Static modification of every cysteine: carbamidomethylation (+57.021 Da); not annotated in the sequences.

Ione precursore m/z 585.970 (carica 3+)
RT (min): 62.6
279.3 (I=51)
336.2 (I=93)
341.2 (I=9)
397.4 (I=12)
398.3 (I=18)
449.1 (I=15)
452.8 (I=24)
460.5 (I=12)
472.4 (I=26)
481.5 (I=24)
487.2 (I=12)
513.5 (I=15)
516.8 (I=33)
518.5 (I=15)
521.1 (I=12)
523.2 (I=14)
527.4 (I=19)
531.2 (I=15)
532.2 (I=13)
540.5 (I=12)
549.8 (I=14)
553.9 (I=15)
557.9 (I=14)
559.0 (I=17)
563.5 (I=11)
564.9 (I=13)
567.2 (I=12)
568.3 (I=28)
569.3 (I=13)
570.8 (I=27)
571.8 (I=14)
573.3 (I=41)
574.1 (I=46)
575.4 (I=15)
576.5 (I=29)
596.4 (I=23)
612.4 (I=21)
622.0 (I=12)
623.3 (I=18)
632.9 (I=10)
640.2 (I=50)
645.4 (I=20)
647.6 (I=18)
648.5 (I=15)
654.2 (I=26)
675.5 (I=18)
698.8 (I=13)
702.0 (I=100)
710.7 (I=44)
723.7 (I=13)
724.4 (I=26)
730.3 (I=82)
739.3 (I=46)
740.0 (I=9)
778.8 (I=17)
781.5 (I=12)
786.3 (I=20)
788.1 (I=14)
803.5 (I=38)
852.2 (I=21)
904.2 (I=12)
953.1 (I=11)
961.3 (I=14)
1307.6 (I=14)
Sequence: LANDLLYTGAQFLGPY
Estimated confidence: 0.99
Calculated monoisotopic mass: 1754.8879 Da
Matched intensity: 47%
Bond coverage: 10 of 15
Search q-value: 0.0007
Termini: one end was not made by the enzyme
Ions assigned: {"y2": 279.3, "y3": 336.2, "y5": 596.4, "y6": 724.4, "b5": 527.4, "b7": 803.5, "b8²⁺": 452.8, "b9²⁺": 481.5, "b10²⁺": 516.8, "b12": 1307.6, "b13²⁺": 710.7, "b14²⁺": 739.3, "b15²⁺": 788.1, "b9-H2O²⁺": 472.4, "b12-H2O²⁺": 645.4, "b13-H2O²⁺": 702.0, "b14-H2O²⁺": 730.3, "a6": 612.4}

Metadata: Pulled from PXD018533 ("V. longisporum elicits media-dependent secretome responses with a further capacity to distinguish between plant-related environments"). The sample analysed here came from Verticillium longisporum. Sample details: strain: Vl43; material: culture supernatant (exoproteome); medium: simulated xylem medium; time: 4 days in test medium after 4 days pre-culture. Peptides were generated by digestion with trypsin. Which instrument and fragmentation? LTQ Orbitrap Velos and CID. The fragment scans are low resolution (about ±0.5 m/z).